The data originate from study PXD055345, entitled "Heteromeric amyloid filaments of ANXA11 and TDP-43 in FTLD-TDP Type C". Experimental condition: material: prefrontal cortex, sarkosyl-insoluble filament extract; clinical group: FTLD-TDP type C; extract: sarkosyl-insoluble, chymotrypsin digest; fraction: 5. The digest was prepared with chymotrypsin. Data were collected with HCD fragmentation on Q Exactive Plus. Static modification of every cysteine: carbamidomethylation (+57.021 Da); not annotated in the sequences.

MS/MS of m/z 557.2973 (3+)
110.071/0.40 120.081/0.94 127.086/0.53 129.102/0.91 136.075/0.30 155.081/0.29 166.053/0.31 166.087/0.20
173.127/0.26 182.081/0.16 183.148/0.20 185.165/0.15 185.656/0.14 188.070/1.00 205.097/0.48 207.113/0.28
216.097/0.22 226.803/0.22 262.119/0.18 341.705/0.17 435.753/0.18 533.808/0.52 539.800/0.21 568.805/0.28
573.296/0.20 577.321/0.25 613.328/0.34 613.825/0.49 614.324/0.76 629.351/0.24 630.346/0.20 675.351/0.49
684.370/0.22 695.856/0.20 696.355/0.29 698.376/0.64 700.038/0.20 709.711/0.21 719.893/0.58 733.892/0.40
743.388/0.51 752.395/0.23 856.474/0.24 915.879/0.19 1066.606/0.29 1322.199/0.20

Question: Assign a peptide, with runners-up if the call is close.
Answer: GPTNFSPIINHVARF (0.99)

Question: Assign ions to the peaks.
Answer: 110.071 is imm. H, 120.081 is imm. F, 127.086 is a2, 155.081 is b2, 166.087 is y1, 533.808 is y9(2+), 568.805 is y10-17(2+), 577.321 is y10(2+), 629.351 is y5, 743.388 is y6, 856.474 is y7, 1066.606 is y9

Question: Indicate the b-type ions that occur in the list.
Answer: b2.

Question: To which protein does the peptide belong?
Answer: Copine-3 (CPNE3, O75131), residues 393 to 407.